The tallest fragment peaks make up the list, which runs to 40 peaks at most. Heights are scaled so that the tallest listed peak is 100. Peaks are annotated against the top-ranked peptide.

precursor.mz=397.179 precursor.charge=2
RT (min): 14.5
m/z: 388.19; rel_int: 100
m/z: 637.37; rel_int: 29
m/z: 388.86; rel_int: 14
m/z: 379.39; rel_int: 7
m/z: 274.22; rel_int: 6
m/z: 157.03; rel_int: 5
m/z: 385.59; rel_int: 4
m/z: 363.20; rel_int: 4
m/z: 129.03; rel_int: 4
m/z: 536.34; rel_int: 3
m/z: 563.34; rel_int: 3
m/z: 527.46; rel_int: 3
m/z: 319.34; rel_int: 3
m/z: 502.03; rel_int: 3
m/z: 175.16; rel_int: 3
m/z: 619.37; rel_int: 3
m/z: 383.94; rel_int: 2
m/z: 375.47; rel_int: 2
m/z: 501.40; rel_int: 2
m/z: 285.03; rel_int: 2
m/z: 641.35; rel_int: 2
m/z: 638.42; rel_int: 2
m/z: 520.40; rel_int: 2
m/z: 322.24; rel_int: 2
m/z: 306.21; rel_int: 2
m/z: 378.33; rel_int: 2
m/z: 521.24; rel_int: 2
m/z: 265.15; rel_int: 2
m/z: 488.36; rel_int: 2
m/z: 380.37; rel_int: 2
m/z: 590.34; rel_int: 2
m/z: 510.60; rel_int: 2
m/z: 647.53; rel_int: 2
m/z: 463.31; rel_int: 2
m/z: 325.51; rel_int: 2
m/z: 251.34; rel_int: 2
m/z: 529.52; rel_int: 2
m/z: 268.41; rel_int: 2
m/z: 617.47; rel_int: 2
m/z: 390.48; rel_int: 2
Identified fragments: 175.16 is y1; 319.34 is y5^2; 388.19 is precursor-H2O^2; 536.34 is y4; 637.37 is y5; 638.42 is y5 iso1
Assignment: GVTDDMR (confidence 80%)

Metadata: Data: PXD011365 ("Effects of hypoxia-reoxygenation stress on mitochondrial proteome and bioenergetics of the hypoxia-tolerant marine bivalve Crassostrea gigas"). The sample derives from Magallana gigas. Experimental condition: material: gill mitochondria. The peptides come from proteins digested with trypsin. Dissociation method: CID. The fragment scans are low resolution (about ±0.5 m/z).